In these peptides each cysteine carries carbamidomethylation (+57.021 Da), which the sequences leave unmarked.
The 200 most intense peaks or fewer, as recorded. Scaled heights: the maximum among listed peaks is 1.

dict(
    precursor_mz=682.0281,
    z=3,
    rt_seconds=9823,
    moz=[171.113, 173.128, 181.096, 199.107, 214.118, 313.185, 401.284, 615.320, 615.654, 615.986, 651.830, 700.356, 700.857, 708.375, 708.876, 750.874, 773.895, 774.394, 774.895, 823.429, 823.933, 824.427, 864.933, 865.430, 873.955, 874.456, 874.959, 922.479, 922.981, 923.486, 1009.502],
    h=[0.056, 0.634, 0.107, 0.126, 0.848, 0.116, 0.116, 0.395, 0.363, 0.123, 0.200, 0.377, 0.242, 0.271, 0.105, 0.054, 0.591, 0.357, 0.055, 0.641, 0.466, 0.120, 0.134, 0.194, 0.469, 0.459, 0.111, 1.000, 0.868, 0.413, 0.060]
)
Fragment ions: 401.284 is y3, 708.375 is y12 2+, 773.895 is y13 2+, 823.429 is y14 2+, 873.955 is y15 2+, 922.479 is y16 2+, 615.320 is y16 3+, 173.128 is a2, 171.113 is internal-PT-CO, 181.096 is internal-PT-H2O, 199.107 is internal-PT, 615.654 is y16 3+ M+1, 615.986 is y16 3+ M+2, 708.876 is y12 2+ M+1, 774.394 is y13 2+ M+1, 774.895 is y13 2+ M+2, 823.933 is y14 2+ M+1, 824.427 is y14 2+ M+2, 874.456 is y15 2+ M+1, 874.959 is y15 2+ M+2, 922.981 is y16 2+ M+1, 923.486 is y16 2+ M+2
Match: SIPTVMLTSSREEPDLLR (confidence 90%)
PTMs: none; Formula: C87H150N24O30S; Monoisotopic mass: 2043.0670 Da; Share of listed intensity explained: 78%; Backbone bonds with an ion: 6 of 17; Protein match: Response regulator receiver protein (PP_2355, Q88KD5); Protein positions: 87-104; Measured neutral mass: 2043.062 Da; Order taken from the database: S1-I2, L7-D15, L16-R18

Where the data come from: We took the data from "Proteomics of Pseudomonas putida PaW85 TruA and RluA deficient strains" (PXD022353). The specimen is from Pseudomonas putida KT2440. The sample: strain: PaW85 (KT2440 isogenic); material: whole cells; genotype: rluA deletion; medium: M9 glucose + casamino acids; time: mid-log phase. The sample was digested using trypsin. Instrument used: LTQ Orbitrap XL.